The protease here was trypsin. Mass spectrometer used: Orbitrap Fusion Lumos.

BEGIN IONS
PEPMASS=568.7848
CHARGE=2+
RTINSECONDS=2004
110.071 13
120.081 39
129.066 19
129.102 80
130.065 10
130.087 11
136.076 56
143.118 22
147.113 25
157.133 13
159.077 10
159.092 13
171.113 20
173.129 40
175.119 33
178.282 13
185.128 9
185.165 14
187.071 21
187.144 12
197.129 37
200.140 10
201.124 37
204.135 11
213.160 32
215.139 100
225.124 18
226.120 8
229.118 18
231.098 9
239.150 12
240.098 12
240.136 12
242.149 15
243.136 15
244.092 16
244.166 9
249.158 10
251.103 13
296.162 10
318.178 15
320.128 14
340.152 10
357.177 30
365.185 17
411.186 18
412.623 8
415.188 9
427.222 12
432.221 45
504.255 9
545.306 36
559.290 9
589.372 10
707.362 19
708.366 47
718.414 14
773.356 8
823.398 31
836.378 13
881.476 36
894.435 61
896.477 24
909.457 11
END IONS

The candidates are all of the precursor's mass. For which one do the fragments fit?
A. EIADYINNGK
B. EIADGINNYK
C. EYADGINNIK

Answer: A

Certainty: 99%
Ions assigned: 215.139 = a2; 129.102 = y1-H2O; 894.435 = y8; 136.076 = Imm-Y; 708.366 = y6; 432.221 = y4; 545.306 = y5; 823.398 = y7; 147.113 = y1; 411.186 = b4-H2O; 225.124 = b2-H2O; 243.136 = b2; 318.178 = y3; 130.087 = y1-NH3; 204.135 = y2; 296.162 = b3-H2O; 415.188 = y4-NH3; 504.255 = y9^2